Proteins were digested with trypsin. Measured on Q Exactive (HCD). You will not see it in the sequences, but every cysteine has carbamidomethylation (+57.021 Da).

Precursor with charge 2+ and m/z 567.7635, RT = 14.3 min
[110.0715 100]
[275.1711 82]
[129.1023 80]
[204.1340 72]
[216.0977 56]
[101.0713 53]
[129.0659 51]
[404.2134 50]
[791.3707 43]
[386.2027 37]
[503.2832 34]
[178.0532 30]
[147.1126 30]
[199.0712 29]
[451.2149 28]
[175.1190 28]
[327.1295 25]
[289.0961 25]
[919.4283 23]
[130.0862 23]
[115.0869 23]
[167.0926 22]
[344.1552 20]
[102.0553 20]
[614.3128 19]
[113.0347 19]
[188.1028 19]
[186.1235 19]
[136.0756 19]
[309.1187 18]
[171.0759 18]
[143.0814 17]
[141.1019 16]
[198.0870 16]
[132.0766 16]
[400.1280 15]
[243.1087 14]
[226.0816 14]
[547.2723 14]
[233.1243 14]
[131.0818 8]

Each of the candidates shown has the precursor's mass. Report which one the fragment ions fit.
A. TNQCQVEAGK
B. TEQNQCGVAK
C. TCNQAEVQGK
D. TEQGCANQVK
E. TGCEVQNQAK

Which one? A, TNQCQVEAGK. Series b and y, matched ions: 9 for A, 1 for B, 2 for C, 1 for D and 1 for E.

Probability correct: 99%
Assignments:
- 147.1126: y1
- 204.1340: y2
- 275.1711: y3
- 404.2134: y4
- 503.2832: y5
- 791.3707: y7
- 919.4283: y8
- 216.0977: b2
- 344.1552: b3
- 129.1023: y1-H2O
- 130.0862: y1-NH3
- 186.1235: y2-H2O
- 386.2027: y4-H2O
- 614.3128: y6-NH3
- 451.2149: y8-H2O++
- 198.0870: b2-H2O
- 199.0712: b2-NH3
- 327.1295: b3-NH3
- 188.1028: a2
- 129.0659: internal-AG
- 243.1087: internal-NQ
- 289.0961: internal-QC
- 101.0713: imm. Q
- 102.0553: imm. E